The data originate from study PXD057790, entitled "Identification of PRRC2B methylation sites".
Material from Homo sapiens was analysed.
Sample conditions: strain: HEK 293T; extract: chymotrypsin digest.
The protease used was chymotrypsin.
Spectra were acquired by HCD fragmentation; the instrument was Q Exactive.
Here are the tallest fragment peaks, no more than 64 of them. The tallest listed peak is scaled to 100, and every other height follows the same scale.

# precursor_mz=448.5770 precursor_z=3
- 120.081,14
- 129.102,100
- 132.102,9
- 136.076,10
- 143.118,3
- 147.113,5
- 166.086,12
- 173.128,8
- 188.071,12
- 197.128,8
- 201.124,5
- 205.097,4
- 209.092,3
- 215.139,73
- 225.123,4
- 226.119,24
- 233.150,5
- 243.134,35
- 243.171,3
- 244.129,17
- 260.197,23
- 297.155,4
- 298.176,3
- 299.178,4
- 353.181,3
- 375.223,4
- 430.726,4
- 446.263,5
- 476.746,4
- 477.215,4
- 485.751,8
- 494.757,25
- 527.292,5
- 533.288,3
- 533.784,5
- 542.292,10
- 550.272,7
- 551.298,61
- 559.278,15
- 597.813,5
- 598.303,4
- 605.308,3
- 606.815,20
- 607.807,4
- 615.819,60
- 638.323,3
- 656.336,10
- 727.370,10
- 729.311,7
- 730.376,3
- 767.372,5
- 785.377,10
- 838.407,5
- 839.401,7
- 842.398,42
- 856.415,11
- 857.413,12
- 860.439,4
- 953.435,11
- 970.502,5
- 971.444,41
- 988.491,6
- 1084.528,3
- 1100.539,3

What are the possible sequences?
IELQREEADKL (prob. 0.99)

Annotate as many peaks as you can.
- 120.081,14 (?)
- 129.102,100 (?)
- 132.102,9 (y1)
- 136.076,10 (?)
- 143.118,3 (?)
- 147.113,5 (?)
- 166.086,12 (?)
- 173.128,8 (?)
- 188.071,12 (?)
- 197.128,8 (?)
- 201.124,5 (?)
- 205.097,4 (?)
- 209.092,3 (?)
- 215.139,73 (a2)
- 225.123,4 (b2-H2O)
- 226.119,24 (?)
- 233.150,5 (?)
- 243.134,35 (b2)
- 243.171,3 (y2-NH3)
- 244.129,17 (int. DK)
- 260.197,23 (y2)
- 297.155,4 (?)
- 298.176,3 (?)
- 299.178,4 (?)
- 353.181,3 (?)
- 375.223,4 (y3)
- 430.726,4 (y7^2)
- 446.263,5 (y4)
- 476.746,4 (?)
- 477.215,4 (?)
- 485.751,8 (y8-H2O^2)
- 494.757,25 (y8^2)
- 527.292,5 (int. ELQR)
- 533.288,3 (?)
- 533.784,5 (?)
- 542.292,10 (y9-H2O^2)
- 550.272,7 (?)
- 551.298,61 (y9^2)
- 559.278,15 (?)
- 597.813,5 (b10-H2O^2)
- 598.303,4 (b10-NH3^2)
- 605.308,3 (?)
- 606.815,20 (b10^2)
- 607.807,4 (?)
- 615.819,60 (y10^2)
- 638.323,3 (?)
- 656.336,10 (?)
- 727.370,10 (?)
- 729.311,7 (?)
- 730.376,3 (?)
- 767.372,5 (?)
- 785.377,10 (?)
- 838.407,5 (?)
- 839.401,7 (?)
- 842.398,42 (?)
- 856.415,11 (?)
- 857.413,12 (?)
- 860.439,4 (y7)
- 953.435,11 (?)
- 970.502,5 (y8-H2O)
- 971.444,41 (?)
- 988.491,6 (?)
- 1084.528,3 (b9)
- 1100.539,3 (?)

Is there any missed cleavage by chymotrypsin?
1 missed: after L3.